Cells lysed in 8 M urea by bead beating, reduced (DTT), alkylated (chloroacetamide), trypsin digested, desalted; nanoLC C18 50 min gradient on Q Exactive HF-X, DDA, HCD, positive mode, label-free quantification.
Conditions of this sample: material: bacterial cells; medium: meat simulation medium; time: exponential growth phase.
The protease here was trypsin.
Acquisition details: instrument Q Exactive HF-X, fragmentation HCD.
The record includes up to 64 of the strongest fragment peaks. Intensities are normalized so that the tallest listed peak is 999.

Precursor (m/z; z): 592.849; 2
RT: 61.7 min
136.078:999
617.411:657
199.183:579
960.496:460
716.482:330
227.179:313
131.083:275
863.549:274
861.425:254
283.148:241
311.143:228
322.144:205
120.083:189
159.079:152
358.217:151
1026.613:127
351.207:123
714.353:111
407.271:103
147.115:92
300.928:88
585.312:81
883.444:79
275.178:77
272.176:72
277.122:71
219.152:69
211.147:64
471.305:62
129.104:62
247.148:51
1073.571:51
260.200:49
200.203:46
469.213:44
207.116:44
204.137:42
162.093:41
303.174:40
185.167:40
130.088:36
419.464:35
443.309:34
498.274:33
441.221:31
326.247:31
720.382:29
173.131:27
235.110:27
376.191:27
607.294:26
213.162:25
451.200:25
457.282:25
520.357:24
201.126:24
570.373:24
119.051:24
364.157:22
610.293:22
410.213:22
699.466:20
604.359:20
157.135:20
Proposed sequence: SAYFVPLFLK
Chance of being right: 99%
Molecular formula: C61H89N11O13 | Calculated monoisotopic mass: 1183.6641 Da | Explained intensity: 60% | Neutral mass: 1183.683 Da | Order not fixed by the main ion series: S1-A2
Assignments: {"136.078": "Imm-Y", "617.411": "y5", "716.482": "y6", "131.083": "a2", "863.549": "y7", "283.148": "internal-YF-CO", "311.143": "internal-YF", "322.144": "b3", "120.083": "Imm-F", "159.079": "b2", "358.217": "internal-PLF", "1026.613": "y8", "407.271": "y3", "147.115": "y1", "219.152": "internal-FV-CO", "211.147": "internal-PL", "471.305": "internal-PLFL", "129.104": "y1-H2O", "247.148": "internal-FV", "260.200": "y2", "469.213": "b4", "207.116": "internal-AY-CO", "130.088": "y1-NH3", "441.221": "a4", "235.110": "internal-AY", "451.200": "b4-H2O", "520.357": "y4", "410.213": "internal-YFV"}
Another precursor seems to contribute: IIVFESFFGK, 2+, precursor 593.84. Ions: y2 204.137, b2 227.179, b3 326.247, y3 351.207, y4 498.274, y5 585.312, y6 714.353, y7 861.425, y8 960.496